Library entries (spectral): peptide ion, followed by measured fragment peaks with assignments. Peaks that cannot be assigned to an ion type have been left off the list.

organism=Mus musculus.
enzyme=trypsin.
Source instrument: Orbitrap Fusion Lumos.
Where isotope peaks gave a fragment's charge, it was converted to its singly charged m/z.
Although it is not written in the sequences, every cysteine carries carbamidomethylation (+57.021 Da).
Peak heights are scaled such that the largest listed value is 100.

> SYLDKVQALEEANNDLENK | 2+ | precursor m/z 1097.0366
(129.10,3%) = y1-H2O
(223.11,2%) = a2
(244.13,2%) = y2-NH3
(251.10,4%) = b2
(261.15,3%) = y2
(364.19,1%) = b3
(390.20,1%) = y3
(479.21,3%) = b4
(503.28,2%) = y4
(607.31,2%) = b5
(688.37,2%) = b6-H2O
(706.38,10%) = b6
(732.35,2%) = y6
(834.43,5%) = b7
(846.39,2%) = y7
(905.47,4%) = b8
(917.43,5%) = y8
(1018.56,4%) = b9
(1046.47,4%) = y9
(1147.60,3%) = b10
(1175.51,9%) = y10
(1276.63,3%) = b11
(1288.60,10%) = y11
(1342.60,1%) = y12-NH3
(1347.67,1%) = b12
(1359.64,12%) = y12
(1470.67,7%) = y13-NH3
(1487.69,14%) = y13
(1586.76,9%) = y14
(1690.78,1%) = b15
(1714.86,5%) = y15
(1803.87,1%) = b16
(1829.88,3%) = y16
(1932.90,1%) = b17
(1942.97,3%) = y17
(2193.06,100%) = prec
Probability: 0.99